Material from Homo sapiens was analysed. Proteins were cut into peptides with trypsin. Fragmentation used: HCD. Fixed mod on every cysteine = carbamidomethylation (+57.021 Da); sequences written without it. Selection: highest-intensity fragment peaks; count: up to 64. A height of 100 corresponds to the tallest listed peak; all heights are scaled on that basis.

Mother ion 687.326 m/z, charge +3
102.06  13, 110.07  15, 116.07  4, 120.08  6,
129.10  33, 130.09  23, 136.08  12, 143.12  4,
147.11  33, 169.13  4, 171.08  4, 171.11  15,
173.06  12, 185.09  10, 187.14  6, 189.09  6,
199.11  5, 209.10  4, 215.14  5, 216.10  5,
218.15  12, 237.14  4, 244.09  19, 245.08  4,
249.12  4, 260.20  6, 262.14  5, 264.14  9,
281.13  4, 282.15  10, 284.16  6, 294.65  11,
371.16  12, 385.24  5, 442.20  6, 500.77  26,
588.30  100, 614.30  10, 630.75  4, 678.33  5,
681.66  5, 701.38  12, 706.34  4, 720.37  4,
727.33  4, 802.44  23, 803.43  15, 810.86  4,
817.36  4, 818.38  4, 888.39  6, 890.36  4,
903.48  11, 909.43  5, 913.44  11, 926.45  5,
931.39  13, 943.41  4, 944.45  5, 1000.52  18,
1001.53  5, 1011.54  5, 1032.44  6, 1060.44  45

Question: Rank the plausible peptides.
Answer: GDAMGRVDEEPTTLPSGEAK
ID confidence: 99%

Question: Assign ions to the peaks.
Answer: 147.11 y(1) +K, 218.15 y(2) +A, 588.30 y(6), 294.65 y(6)(2+), 701.38 y(7) +L, 903.48 y(9) +TT, 500.77 y(10)(2+) +P, 173.06 b(2) +GD, 244.09 b(3) +A, 931.39 b(9), 1060.44 b(10) +E, 129.10 y(1)-18, 130.09 y(1)-17, 678.33 y(13)-18(2+), 216.10 a(3), 1032.44 a(10), 171.11 PT-28 internal, 185.09 PS internal, 187.14 TL-28 internal, 199.11 PT internal, 215.14 TL internal, 245.08 DE internal, 371.16 PSGE internal, 442.20 PSGEA internal, 102.06 imm. E

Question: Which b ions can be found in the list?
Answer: b2, b3, b9 and b10.

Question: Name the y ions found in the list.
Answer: y1, y2, y6, y7, y9 and y10.

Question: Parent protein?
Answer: WASH complex subunit 2C (WASHC2C, Q9Y4E1), residues 299 to 318.